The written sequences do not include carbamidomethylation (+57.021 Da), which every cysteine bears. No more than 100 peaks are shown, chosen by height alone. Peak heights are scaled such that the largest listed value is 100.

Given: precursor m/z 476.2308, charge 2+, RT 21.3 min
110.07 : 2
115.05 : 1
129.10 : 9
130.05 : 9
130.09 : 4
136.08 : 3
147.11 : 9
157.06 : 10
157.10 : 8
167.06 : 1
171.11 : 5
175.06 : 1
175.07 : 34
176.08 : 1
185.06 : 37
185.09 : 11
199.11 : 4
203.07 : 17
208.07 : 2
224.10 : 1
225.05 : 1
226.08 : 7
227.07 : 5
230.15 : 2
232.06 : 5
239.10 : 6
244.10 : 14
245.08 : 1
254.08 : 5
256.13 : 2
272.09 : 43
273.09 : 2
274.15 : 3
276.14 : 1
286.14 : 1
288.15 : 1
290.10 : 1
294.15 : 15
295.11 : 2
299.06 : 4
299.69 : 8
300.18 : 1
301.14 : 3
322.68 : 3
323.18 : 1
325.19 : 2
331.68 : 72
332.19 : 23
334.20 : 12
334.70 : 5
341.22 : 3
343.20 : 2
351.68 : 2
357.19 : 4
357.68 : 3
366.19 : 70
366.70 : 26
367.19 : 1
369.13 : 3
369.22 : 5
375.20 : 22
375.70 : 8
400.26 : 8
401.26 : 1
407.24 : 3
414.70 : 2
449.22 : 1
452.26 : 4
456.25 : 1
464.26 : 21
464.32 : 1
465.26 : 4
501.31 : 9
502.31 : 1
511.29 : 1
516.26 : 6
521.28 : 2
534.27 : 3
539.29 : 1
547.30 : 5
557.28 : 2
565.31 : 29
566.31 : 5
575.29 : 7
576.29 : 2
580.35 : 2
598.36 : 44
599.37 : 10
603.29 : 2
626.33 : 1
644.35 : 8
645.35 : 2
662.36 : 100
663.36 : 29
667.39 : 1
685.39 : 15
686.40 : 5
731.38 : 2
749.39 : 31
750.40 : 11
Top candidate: DSSPTGLM(ox)K (confidence 0.99)
PTMs: oxidation on M8 | Elemental formula: C38H66N10O16S | Calculated monoisotopic mass: 950.4379 Da | Precursor error: +9.6 ppm | Cleavages seen: 7 of 8 | Source protein: Basic helix-loop-helix ARNT-like protein 2 (BMAL2, Q8WYA1) | Location: 538-546 | Species: Homo sapiens
Marked peaks: y1-H2O (129.10); y1-NH3 (130.09); y1 (147.11); internal-SP-CO (157.10); internal-GL (171.11); a2 (175.07); a2 13C (176.08); b2-H2O (185.06); internal-SP (185.09); internal-PT (199.11); b2 (203.07); y2-CH4SO (230.15); internal-PTG (256.13); b3-H2O (272.09); b3-H2O 13C (273.09); y5-H2O^2+ (274.15); y2-H2O (276.14); internal-SPT (286.14); b3 (290.10); y2 (294.15); y6-CH4SO^2+ (299.69); y6-H2O^2+ (322.68); y6-H2O^2+ 13C (323.18); y6^2+ (331.68); y6^2+ 13C (332.19); y7-CH4SO^2+ (343.20); y7-H2O^2+ (366.19); y7-H2O^2+ 13C (366.70); y7-H2O^2+ 13C2 (367.19); internal-PTGL (369.22); y7^2+ (375.20); y7^2+ 13C (375.70); y4-CH4SO (400.26); y4-CH4SO 13C (401.26); y3 (407.24); y4 (464.26); y4 13C (465.26); y5-CH4SO (501.31); y5-CH4SO 13C (502.31); y5-H2O (547.30); y5 (565.31); y5 13C (566.31); y6-CH4SO (598.36); y6-CH4SO 13C (599.37); y6-H2O (644.35); y6-H2O 13C (645.35); y6 (662.36); y6 13C (663.36); y7-CH4SO (685.39); y7-CH4SO 13C (686.40); y7-H2O (731.38); y7 (749.39); y7 13C (750.40)

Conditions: The analysed material came from Homo sapiens. Precursors were fragmented using HCD.